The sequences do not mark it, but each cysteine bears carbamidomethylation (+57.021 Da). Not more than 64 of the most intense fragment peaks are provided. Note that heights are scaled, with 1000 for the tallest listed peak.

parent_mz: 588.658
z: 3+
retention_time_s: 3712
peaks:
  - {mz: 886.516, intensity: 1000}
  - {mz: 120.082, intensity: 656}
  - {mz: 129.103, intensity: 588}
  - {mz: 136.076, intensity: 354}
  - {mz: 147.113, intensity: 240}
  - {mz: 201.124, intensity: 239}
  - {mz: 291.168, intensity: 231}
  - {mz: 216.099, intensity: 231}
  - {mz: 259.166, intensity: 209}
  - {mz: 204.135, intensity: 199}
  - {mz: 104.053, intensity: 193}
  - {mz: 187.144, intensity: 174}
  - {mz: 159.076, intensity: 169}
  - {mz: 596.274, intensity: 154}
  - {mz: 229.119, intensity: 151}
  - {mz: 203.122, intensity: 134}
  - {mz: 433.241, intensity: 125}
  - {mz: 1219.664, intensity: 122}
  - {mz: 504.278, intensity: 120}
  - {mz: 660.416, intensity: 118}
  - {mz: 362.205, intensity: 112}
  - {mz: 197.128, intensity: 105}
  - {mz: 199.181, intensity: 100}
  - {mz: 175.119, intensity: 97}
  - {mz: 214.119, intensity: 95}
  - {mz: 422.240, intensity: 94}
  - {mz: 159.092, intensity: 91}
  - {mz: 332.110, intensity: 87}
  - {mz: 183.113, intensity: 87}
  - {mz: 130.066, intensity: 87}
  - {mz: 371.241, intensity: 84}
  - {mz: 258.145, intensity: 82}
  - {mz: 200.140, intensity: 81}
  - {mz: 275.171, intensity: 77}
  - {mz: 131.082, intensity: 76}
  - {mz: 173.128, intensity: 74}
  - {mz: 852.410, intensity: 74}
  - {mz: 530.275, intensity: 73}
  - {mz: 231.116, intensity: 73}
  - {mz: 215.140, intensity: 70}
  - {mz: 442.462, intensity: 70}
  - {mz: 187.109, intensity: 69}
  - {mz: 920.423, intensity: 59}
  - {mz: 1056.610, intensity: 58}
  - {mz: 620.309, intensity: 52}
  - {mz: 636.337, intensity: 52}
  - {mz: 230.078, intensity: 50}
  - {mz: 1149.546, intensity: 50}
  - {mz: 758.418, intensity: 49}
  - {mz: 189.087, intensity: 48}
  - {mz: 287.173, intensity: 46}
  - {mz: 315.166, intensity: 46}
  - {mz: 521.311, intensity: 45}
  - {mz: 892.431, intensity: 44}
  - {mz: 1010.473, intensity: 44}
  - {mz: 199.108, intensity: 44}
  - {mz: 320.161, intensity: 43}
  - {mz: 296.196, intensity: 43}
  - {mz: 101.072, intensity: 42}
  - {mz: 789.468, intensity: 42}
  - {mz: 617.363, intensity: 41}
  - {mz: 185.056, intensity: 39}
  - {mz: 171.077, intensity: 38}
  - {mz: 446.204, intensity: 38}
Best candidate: TGGVMVYGIPEFRLPK (0.99)
Modifications: none; Cleavages seen: 10 of 15; Observed mass: 1762.952 Da; Order taken from the database: T1-G2, G8-I9, F12-P15
Annotated peaks:
104.05 → Imm-M
120.08 → Imm-F
129.10 → y1-H2O+
131.08 → a2+
136.08 → Imm-Y
147.11 → y1+
159.08 → b2+
203.12 → int. VM-CO
214.12 → int. GGV
216.10 → b3+
231.12 → int. VM
287.17 → a4+
315.17 → b4+
320.16 → int. VYG
446.20 → b5+
530.28 → int. PEFR
660.42 → y5+
789.47 → y6+
886.52 → y7+
1056.61 → y9+
1219.66 → y10+
Another precursor seems to contribute: IDISDRDWFIAAASGK (3+), giving y2+ 204.14, b2+ 229.12, y3+ 291.17, y4+ 362.21, y5+ 433.24, y6+ 504.28, y7+ 617.36

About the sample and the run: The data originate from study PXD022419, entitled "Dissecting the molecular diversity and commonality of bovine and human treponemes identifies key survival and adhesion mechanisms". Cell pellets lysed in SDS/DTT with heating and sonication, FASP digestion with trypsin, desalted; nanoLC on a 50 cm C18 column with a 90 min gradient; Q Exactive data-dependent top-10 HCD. Experimental condition: material: cell pellet. The proteins underwent trypsin digestion. The measurements were made on Q Exactive.